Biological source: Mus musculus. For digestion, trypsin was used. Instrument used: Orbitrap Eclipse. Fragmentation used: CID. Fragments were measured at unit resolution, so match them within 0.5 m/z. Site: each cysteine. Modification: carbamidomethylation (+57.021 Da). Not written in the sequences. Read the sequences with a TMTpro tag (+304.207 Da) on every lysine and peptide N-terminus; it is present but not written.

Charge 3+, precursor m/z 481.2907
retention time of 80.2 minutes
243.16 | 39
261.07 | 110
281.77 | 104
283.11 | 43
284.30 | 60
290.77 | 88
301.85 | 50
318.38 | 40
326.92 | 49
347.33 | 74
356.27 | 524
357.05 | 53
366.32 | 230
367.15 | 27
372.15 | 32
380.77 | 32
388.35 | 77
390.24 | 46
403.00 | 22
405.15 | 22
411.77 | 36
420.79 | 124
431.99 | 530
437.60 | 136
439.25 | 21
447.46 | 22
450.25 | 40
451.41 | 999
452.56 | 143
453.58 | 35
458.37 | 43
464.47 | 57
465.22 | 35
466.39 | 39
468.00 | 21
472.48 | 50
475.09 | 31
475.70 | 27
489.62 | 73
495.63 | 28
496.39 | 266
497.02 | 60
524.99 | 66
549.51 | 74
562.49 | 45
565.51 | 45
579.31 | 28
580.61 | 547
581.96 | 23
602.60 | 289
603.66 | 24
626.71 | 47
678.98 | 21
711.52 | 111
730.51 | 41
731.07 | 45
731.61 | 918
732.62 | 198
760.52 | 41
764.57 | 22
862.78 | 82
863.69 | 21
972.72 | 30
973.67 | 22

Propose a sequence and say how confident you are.
* ALIEMEK, 0.98

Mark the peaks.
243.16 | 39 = n/a
261.07 | 110 = n/a
281.77 | 104 = n/a
283.11 | 43 = n/a
284.30 | 60 = n/a
290.77 | 88 = y2 2+
301.85 | 50 = n/a
318.38 | 40 = n/a
326.92 | 49 = n/a
347.33 | 74 = n/a
356.27 | 524 = y3 2+
357.05 | 53 = n/a
366.32 | 230 = b4 2+
367.15 | 27 = n/a
372.15 | 32 = n/a
380.77 | 32 = n/a
388.35 | 77 = n/a
390.24 | 46 = n/a
403.00 | 22 = n/a
405.15 | 22 = n/a
411.77 | 36 = n/a
420.79 | 124 = y4 2+
431.99 | 530 = b5 2+
437.60 | 136 = n/a
439.25 | 21 = n/a
447.46 | 22 = n/a
450.25 | 40 = n/a
451.41 | 999 = y1
452.56 | 143 = y1 13C
453.58 | 35 = n/a
458.37 | 43 = n/a
464.47 | 57 = n/a
465.22 | 35 = n/a
466.39 | 39 = n/a
468.00 | 21 = n/a
472.48 | 50 = n/a
475.09 | 31 = n/a
475.70 | 27 = n/a
489.62 | 73 = b2
495.63 | 28 = n/a
496.39 | 266 = b6 2+
497.02 | 60 = n/a
524.99 | 66 = n/a
549.51 | 74 = n/a
562.49 | 45 = y2-H2O
565.51 | 45 = n/a
579.31 | 28 = n/a
580.61 | 547 = y2
581.96 | 23 = n/a
602.60 | 289 = b3
603.66 | 24 = b3 13C
626.71 | 47 = n/a
678.98 | 21 = n/a
711.52 | 111 = y3
730.51 | 41 = n/a
731.07 | 45 = n/a
731.61 | 918 = b4
732.62 | 198 = b4 13C
760.52 | 41 = n/a
764.57 | 22 = n/a
862.78 | 82 = b5
863.69 | 21 = b5 13C
972.72 | 30 = n/a
973.67 | 22 = n/a

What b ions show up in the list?
b2, b3, b4, b5 and b6.